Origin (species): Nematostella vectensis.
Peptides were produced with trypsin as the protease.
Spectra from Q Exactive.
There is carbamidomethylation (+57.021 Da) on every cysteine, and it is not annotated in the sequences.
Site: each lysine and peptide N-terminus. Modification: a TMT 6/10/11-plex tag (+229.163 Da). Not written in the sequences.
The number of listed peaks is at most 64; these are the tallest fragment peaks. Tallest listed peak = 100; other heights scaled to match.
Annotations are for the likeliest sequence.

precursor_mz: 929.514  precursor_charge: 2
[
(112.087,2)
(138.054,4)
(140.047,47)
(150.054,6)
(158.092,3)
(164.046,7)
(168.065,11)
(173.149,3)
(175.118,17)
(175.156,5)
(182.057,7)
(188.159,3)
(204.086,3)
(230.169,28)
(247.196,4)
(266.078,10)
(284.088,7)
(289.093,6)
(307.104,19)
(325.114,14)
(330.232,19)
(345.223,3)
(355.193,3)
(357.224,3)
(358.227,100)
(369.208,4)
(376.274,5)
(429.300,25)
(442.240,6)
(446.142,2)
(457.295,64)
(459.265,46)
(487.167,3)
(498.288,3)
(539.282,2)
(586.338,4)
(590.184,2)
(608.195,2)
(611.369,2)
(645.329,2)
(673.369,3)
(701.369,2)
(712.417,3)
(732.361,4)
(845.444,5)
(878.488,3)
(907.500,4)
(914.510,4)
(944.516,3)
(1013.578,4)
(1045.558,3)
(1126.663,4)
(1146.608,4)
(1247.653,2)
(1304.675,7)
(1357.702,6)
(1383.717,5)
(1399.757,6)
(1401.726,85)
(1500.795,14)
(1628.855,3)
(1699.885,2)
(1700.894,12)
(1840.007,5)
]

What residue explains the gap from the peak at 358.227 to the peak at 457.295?
The spacing of 99.068 matches valine (V), whose residue mass is 99.068.

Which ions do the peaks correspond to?
y_1 +R at 175.118, y_3 +GI at 345.223, y_4 +N at 459.265, y_6 +AD at 645.329, y_7 +S at 732.361, y_8 +L at 845.444, y_9 +V at 944.516, y_10 +T at 1045.558, y_11 +T at 1146.608, y_12 +T at 1247.653, y_13 +G at 1304.675, y_14 +P at 1401.726, y_14++ at 701.369, y_15 +V at 1500.795, b_1 +Q at 358.227, b_2 +V at 457.295, b_4 +PG at 611.369, b_5 +T at 712.417, b_7 +TT at 914.510, b_8 +V at 1013.578, b_9 +L at 1126.663, b_12 +SAD at 1399.757, y_1-NH3 at 158.092, y_4-NH3 at 442.240, y_14-H2O at 1383.717, a_1 at 330.232, a_2 at 429.300, R-NH3 immonium at 112.087, whole tag at 230.169

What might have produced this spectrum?
#1 QVPGTTTVLSADNGIR (high)